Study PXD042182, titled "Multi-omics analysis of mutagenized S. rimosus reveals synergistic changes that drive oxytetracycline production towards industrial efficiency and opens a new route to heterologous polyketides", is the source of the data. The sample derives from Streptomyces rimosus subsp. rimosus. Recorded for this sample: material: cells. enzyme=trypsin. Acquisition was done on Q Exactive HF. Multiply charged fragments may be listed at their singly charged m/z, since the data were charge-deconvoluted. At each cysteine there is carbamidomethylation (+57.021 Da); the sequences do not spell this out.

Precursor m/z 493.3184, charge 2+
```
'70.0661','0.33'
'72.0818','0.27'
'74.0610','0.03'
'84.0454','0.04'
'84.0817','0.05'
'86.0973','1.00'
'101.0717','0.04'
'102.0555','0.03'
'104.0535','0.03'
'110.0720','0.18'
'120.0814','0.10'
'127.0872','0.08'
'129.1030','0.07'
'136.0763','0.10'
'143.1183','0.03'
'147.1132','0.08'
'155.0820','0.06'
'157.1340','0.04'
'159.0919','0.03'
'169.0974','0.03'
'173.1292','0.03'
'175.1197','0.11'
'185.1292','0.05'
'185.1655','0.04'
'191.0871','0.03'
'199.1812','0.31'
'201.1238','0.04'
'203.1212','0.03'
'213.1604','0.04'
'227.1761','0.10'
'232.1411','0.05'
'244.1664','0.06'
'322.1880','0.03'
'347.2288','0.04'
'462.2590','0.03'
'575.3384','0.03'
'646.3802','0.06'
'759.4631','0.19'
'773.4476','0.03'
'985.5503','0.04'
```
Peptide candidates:
#1 IILALDTVK 0.99
Chemical formula: C46H84N10O13
Theoretical neutral mass: 984.6219 Da
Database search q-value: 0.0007
Fragment ions:
72.0818	imm(V)
74.0610	imm(T)
84.0817	imm(K-NH3)
86.0973	imm(L/I)
129.1030	y1-H2O
147.1132	y1
157.1340	internal-LA-CO
173.1292	internal-TV-CO
185.1292	internal-LA
199.1812	a2
201.1238	internal-TV
227.1761	b2
347.2288	y3
462.2590	y4
575.3384	y5
646.3802	y6
759.4631	y7